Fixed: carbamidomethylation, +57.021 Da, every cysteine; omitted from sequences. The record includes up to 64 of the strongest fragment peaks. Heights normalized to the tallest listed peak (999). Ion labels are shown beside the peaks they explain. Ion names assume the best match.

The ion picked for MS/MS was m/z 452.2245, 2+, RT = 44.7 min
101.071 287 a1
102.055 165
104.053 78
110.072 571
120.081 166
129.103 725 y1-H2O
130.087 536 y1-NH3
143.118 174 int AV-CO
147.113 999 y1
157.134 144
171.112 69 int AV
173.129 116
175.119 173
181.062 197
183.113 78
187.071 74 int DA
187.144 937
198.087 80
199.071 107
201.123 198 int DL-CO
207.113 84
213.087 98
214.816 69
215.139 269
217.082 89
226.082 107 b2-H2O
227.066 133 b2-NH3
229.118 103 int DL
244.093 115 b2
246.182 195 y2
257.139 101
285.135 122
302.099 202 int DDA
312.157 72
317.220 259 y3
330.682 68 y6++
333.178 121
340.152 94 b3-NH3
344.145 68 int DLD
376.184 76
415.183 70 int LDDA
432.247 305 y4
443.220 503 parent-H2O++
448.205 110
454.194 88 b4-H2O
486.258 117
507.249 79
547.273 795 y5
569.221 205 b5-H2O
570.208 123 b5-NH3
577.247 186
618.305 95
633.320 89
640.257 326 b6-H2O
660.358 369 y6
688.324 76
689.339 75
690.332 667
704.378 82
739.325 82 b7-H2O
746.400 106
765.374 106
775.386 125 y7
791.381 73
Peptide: QDLDDAVK
Chance of being right: 0.99
Also possible: none found
Modifications: none; Mass error: -0.1 ppm; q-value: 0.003; Observed mass: 902.434 Da

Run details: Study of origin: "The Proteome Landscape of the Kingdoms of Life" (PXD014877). The sample: organism: Gallus gallus; fraction: high-pH fraction 7. The proteins were cleaved with trypsin. Fragmentation by HCD; spectra measured on Q Exactive.